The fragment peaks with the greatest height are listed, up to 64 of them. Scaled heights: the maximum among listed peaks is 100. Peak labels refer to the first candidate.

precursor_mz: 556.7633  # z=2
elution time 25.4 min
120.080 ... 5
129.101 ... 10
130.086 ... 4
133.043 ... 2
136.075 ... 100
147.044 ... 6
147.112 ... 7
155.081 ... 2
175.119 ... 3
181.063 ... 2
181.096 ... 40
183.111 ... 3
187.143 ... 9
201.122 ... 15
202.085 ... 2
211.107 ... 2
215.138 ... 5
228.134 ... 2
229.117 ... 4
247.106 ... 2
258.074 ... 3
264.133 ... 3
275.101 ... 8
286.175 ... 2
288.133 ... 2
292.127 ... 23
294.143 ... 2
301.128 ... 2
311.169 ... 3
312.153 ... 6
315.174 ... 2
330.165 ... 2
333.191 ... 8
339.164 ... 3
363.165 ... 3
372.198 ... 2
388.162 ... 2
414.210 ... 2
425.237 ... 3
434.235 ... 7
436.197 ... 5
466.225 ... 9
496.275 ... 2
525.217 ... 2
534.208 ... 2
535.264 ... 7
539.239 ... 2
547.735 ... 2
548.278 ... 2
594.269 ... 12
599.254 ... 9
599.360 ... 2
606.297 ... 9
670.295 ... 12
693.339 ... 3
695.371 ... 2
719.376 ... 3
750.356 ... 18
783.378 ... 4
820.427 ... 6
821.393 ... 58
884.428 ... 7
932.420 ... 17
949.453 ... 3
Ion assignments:
m/z 147.112: y1 +K
m/z 333.191: y2 +W
m/z 434.235: y3 +T
m/z 594.269: y4 +C(+57.02)
m/z 693.339: y5 +V
m/z 750.356: y6 +G
m/z 821.393: y7 +A
m/z 949.453: y8 +Q
m/z 292.127: b2 +YQ
m/z 363.165: b3 +A
m/z 129.101: y1-H2O
m/z 130.086: y1-NH3
m/z 932.420: y8-NH3
m/z 466.225: y8-H2O²⁺
m/z 275.101: b2-NH3
m/z 264.133: a2
m/z 228.134: internal-AGV
m/z 288.133: internal-TW
m/z 388.162: internal-AGVC(+57.02)
m/z 133.043: immonium C(cam)
m/z 136.075: immonium Y
Sequence: YQAGVC(+57.02)TWK (prob. 0.99)
Mass error: -0.0 ppm
Matched intensity: 59%
Bond coverage: 8 of 8
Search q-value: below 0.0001
Species: Caenorhabditis elegans
Neutral mass: 1111.512 Da
Order not fixed by the main ion series: none

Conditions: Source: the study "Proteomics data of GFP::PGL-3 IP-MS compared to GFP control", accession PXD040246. The sample was prepared from Caenorhabditis elegans. Sample conditions: material: embryos; treatment: heat stress (26 °C); extract: GFP-Trap immunoprecipitation. The enzyme used for digestion was trypsin. MS2 spectra: HCD, acquired on Orbitrap Exploris 480.